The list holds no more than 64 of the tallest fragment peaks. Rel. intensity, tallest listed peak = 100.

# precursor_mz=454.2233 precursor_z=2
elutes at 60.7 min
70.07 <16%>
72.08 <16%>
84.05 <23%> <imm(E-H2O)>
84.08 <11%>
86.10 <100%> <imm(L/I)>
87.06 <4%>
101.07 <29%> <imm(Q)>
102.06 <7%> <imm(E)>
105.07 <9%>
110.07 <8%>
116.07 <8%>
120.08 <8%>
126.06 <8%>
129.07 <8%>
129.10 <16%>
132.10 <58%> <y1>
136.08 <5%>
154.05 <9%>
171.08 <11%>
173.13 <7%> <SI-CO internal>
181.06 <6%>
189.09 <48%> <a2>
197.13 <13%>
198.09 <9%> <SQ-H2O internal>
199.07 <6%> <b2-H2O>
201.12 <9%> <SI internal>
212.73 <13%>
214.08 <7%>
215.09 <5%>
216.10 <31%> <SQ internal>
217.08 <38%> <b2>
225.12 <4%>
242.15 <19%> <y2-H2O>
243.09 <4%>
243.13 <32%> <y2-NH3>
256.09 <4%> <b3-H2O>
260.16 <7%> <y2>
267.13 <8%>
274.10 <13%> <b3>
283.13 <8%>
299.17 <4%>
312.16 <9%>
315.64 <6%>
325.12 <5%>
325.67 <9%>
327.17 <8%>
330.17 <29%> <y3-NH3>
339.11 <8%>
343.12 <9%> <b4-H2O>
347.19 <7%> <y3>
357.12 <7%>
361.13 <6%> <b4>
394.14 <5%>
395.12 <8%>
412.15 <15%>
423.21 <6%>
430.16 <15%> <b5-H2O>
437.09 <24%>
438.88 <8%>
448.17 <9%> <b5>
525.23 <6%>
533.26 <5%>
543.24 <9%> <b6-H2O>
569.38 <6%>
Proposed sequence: SEGSSISQL
How sure: 0.99
Modified residues: none | Elemental formula: C36H62N10O17 | Monoisotopic mass: 906.4294 Da | Precursor mass error: +2.9 ppm | Matched intensity: 61% | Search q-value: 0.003 | Source protein: Ribosomal RNA processing protein 1 homolog B (RRP1B, Q14684) | Position in protein: 335-343 | Measured neutral mass: 906.432 Da

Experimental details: Sample: Homo sapiens. HLA-I complexes immunoprecipitated with cross-linked W6/32 antibody from 10^8 cells, C18 desalting, iRT spike-in; Easy-nLC 1200 with 450 mm C18 column, 120 min gradient, Q Exactive HF-X, DDA Top20 and DIA. The peptides were measured without protease digestion. Fragmented using HCD.